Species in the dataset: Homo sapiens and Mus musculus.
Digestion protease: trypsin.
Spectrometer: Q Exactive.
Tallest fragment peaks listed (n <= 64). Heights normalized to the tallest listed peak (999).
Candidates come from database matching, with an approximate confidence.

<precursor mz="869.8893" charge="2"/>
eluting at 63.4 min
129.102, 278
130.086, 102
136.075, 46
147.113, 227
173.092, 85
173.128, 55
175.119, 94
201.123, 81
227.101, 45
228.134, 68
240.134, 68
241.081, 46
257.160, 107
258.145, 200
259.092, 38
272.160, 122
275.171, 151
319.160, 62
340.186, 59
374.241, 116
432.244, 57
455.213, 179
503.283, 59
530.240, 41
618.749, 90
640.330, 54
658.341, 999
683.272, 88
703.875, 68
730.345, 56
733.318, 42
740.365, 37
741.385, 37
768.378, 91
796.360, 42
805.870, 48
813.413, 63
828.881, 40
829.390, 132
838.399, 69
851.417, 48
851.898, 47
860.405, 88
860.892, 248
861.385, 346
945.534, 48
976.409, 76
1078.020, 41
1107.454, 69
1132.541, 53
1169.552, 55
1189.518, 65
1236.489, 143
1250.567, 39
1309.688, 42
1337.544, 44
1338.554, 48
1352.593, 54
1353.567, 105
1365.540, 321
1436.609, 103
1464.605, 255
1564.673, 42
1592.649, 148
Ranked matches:
- SSQWSRDEMEEVQK - 99%
Error: +0.7 ppm | Share of listed intensity explained: 48% | Bonds covered: 7 of 13 | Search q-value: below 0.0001
Ions assigned: precursor-17^2 = 861.385; b11 = 1365.540; y1-18 = 129.102; b12 = 1464.605; precursor-18^2 = 860.892; y1 = 147.113; y2-17 = 258.145; y2 = 275.171; b13 = 1592.649; b10 = 1236.489; y3 = 374.241; y2-18 = 257.160; a12 = 1436.609; y1-17 = 130.086; b10^2 = 618.749; b11^2 = 683.272; b8 = 976.409; b9 = 1107.454; y4 = 503.283; a11 13C = 1338.554; a11 = 1337.544; a13 = 1564.673; y10 = 1250.567